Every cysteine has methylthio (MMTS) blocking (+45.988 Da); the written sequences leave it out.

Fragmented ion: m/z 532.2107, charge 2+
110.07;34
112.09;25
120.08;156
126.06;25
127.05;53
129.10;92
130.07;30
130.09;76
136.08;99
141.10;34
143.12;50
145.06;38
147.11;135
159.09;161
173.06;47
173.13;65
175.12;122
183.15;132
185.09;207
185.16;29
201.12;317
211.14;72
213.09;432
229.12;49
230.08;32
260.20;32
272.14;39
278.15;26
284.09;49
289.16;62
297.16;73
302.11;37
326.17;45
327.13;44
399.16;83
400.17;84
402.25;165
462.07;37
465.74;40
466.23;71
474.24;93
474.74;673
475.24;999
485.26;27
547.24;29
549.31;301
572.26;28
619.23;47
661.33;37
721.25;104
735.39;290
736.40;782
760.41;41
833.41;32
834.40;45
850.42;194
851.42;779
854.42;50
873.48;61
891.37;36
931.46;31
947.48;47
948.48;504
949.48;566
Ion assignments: 129.10 (y1-H2O), 130.09 (y1-NH3), 136.08 (Imm-Y), 145.06 (a2), 147.11 (y1), 173.06 (b2), 230.08 (b3), 260.20 (y2), 572.26 (y4), 721.25 (y5), 891.37 (y7)
Candidate sequences:
#1 GDGLCCYLK: 0.90
Calculated mass: 1062.4007 Da; Share of listed intensity explained: 8%; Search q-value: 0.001; Source protein: 17S U2 SnRNP complex component HTATSF1 (Htatsf1, A6KSQ2); Protein positions: 182-190; Organism: Rattus norvegicus; Neutral mass: 1062.407 Da; Order taken from the database: G1-D2, C6-Y7

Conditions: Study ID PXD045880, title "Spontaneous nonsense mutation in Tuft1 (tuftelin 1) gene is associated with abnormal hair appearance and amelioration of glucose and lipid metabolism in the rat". Species of origin: Rattus norvegicus. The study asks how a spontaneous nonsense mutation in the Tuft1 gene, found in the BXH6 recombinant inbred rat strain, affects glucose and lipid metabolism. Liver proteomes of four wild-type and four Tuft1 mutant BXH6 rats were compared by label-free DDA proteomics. Proteins were proteolysed with trypsin. The spectra come from Orbitrap Exploris 480, and fragmentation was by HCD.